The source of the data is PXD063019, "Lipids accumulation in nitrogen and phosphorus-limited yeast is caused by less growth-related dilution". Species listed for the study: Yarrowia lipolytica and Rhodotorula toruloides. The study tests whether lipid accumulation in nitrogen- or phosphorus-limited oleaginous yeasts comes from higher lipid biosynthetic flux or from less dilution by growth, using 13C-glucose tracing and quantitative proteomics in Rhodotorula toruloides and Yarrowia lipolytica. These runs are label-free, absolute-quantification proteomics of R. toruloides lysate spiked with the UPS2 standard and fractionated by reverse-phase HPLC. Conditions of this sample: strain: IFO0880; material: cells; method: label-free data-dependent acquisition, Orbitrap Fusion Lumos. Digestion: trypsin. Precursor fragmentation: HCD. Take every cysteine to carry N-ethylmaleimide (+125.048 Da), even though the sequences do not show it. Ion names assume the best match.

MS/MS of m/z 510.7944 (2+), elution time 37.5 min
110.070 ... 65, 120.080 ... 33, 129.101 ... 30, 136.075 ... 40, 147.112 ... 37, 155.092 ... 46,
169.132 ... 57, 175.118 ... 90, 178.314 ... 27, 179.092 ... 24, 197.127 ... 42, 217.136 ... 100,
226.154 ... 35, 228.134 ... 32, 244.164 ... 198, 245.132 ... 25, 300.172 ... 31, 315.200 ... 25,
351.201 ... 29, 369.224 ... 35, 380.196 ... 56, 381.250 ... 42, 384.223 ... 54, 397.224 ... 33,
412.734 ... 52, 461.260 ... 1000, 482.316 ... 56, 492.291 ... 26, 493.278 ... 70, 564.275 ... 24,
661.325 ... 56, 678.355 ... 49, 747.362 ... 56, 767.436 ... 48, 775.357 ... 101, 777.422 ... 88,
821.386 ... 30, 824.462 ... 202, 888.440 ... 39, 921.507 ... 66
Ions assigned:
y1+: 147.112
y2+: 244.164
y3+: 315.200
y7+: 767.436
y7++: 384.223
y8+: 824.462
y8++: 412.734
y9+: 921.507
y9++: 461.260
b2+: 197.127
b4+: 351.201
b8+: 777.422
y1-H2O+: 129.101
a2+: 169.132
a3+: 226.154
internal NL: 228.134
Peptide matches:
* VPGPQNLAPK, 0.99
Elemental formula: C46H77N13O13; Calculated monoisotopic mass: 1019.5764 Da; Precursor mass error: -2.1 ppm; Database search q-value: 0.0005